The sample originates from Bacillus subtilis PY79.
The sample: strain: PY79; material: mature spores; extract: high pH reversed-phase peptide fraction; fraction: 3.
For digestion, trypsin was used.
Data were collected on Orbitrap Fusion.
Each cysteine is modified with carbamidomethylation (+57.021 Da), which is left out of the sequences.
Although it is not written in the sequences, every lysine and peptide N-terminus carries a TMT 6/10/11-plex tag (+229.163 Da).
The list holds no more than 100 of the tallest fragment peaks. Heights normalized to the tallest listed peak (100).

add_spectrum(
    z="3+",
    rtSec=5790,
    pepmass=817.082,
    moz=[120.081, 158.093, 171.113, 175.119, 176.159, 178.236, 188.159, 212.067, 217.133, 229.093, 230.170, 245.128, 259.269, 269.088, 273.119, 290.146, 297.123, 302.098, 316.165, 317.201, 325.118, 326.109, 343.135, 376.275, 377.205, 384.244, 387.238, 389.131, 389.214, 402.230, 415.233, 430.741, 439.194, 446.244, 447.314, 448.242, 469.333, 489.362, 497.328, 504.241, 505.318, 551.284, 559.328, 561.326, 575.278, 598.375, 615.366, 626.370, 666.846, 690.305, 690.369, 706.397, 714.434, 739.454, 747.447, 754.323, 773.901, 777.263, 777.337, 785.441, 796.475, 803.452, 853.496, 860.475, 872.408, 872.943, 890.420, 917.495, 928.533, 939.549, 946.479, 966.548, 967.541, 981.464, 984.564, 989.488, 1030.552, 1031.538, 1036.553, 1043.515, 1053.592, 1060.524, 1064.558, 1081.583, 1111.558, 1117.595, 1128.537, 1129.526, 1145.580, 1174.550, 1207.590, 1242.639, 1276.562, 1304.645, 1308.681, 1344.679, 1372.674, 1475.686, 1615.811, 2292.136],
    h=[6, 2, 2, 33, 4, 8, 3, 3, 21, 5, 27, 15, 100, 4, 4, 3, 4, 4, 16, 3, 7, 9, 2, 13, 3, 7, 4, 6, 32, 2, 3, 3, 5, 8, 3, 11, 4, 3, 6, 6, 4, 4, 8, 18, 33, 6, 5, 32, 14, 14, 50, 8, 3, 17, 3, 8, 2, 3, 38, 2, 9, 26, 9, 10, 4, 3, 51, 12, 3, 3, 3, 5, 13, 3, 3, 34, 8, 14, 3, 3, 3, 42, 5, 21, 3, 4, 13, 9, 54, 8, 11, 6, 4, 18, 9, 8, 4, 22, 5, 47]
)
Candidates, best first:
1) M(+15.99)ALELGGNNPFAVLSDADVDR 99%
Elemental formula: C102[13C]4H170N27[15N]O36S
Monoisotopic mass: 2448.2158 Da
Intensity explained: 63%
Bonds covered: 20 of 20
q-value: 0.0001
Organism: Bacillus subtilis
Neutral mass: 2448.224 Da
Identified fragments: 120.081 imm(F) | 158.093 y1-NH3 | 171.113 internal LG | 175.119 y1 | 217.133 internal PF-CO | 229.093 internal NN | 230.170 intact tag | 245.128 internal PF | 273.119 y2-NH3 | 290.146 y2 | 302.098 internal DAD | 316.165 internal PFA | 343.135 internal GGNN | 377.205 b1 | 384.244 b2-CH4SO | 389.131 internal SDAD | 389.214 y3 | 415.233 internal PFAV | 448.242 b2 | 497.328 b3-CH4SO | 504.241 y4 | 561.326 b3 | 575.278 y5 | 626.370 b4-CH4SO | 690.305 y6 | 690.369 b4 | 739.454 b5-CH4SO | 777.337 y7 | 785.441 b5-H2O | 796.475 b6-CH4SO | 803.452 b5 | 853.496 b7-CH4SO | 860.475 b6 | 872.408 y8-H2O | 890.420 y8 | 917.495 b7 | 967.541 b8-CH4SO | 989.488 y9 | 1031.538 b8 | 1060.524 y10 | 1081.583 b9-CH4SO | 1145.580 b9 | 1207.590 y11 | 1242.639 b10 | 1304.645 y12 | 1372.674 b11-NH3